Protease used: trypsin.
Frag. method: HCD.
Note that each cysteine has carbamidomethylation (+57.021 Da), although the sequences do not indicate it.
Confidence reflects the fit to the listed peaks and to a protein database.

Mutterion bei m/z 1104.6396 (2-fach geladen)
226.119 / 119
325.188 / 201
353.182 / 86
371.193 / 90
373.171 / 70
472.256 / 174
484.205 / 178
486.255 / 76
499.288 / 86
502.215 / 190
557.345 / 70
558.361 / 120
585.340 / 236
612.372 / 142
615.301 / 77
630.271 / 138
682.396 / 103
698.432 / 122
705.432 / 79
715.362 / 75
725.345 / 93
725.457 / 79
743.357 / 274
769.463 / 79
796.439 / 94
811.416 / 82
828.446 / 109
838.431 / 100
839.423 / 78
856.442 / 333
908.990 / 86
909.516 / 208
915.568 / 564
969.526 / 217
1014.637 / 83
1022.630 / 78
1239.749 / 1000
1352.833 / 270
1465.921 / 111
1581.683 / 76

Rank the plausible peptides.
DEKEQLIIPQVPLFNILAK
Assignment confidence: 99%
Next best: none close

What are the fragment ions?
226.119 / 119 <internal-PQ>
325.188 / 201 <internal-PQV>
353.182 / 86 <internal-EQL-H2O>
371.193 / 90 <internal-EQL>
373.171 / 70 <b3>
472.256 / 174 <internal-PLFN>
484.205 / 178 <b4-H2O>
486.255 / 76 <unknown>
499.288 / 86 <internal-KEQL>
502.215 / 190 <b4>
557.345 / 70 <unknown>
558.361 / 120 <y5>
585.340 / 236 <internal-PLFNI>
612.372 / 142 <unknown>
615.301 / 77 <unknown>
630.271 / 138 <b5>
682.396 / 103 <internal-PQVPLF>
698.432 / 122 <unknown>
705.432 / 79 <y6>
715.362 / 75 <a6>
725.345 / 93 <b6-H2O>
725.457 / 79 <unknown>
743.357 / 274 <b6>
769.463 / 79 <unknown>
796.439 / 94 <unknown>
811.416 / 82 <unknown>
828.446 / 109 <a7>
838.431 / 100 <b7-H2O>
839.423 / 78 <b7-NH3>
856.442 / 333 <b7>
908.990 / 86 <unknown>
909.516 / 208 <unknown>
915.568 / 564 <y8>
969.526 / 217 <b8>
1014.637 / 83 <y9>
1022.630 / 78 <unknown>
1239.749 / 1000 <y11>
1352.833 / 270 <y12>
1465.921 / 111 <y13>
1581.683 / 76 <unknown>

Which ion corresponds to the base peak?
Ion y11 is the peak at m/z 1239.749: the last 11 residues (PQVPLFNILAK), charge 1+.

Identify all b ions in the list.
b3, b4, b5, b6, b7 and b8.

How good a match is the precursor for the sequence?
Using the theoretical m/z of 1104.6356, one obtains an error of +3.7 ppm.

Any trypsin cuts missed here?
Yes, 1; the enzyme did not cut after K3.